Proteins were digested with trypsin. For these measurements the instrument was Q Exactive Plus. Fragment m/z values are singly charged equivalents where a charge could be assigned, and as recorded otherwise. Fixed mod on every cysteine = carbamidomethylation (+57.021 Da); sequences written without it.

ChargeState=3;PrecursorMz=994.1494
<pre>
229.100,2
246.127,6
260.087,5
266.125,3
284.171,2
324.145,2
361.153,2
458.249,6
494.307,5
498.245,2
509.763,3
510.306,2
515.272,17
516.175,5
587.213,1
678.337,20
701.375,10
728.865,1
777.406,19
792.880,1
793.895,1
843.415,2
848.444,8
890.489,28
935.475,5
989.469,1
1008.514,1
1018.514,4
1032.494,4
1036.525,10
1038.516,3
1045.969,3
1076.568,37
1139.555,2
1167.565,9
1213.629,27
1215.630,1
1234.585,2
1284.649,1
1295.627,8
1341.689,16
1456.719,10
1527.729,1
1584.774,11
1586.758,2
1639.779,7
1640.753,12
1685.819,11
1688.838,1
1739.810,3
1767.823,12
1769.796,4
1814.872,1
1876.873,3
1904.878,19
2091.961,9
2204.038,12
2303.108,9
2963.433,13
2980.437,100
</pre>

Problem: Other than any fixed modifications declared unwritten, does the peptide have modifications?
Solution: No, there is none to report.

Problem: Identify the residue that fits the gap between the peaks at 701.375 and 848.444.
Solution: The two peaks differ by 147.069; this matches phenylalanine (F), residue mass 147.068.

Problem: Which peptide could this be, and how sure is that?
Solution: RMVASGVFSTMQTGADGAHWLVYGPWR
Match confidence: 0.99

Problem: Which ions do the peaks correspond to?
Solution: 515.272: y4; 678.337: y5; 777.406: y6; 890.489: y7; 1076.568: y8; 1213.629: y9; 1284.649: y10; 1341.689: y11; 1456.719: y12; 728.865: y12++; 1584.774: y14; 792.880: y14++; 1685.819: y15; 843.415: y15++; 458.249: b4; 701.375: b7; 848.444: b8; 935.475: b9; 1036.525: b10; 1167.565: b11; 1295.627: b12; 1767.823: b18; 1904.878: b19; 1045.969: b20++; 2204.038: b21; 2303.108: b22; 498.245: y4-NH3; 1018.514: b10-H2O; 509.763: b10-H2O++; 1876.873: a19; 2980.437: parent; 266.125: internal GAH; 324.145: internal HW; 361.153: internal TMQ

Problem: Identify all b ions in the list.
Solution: b4, b7, b8, b9, b10, b11, b12, b18, b19, b20, b21 and b22.

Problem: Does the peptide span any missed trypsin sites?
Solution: The enzyme failed to cut after R1, giving a count of 1.

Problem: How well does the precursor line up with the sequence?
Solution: Error -0.3 ppm vs. calculated m/z 994.1497.

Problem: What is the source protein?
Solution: Uncharacterized protein (NVIE_011380, A0A060HFH9), residues 57 to 83.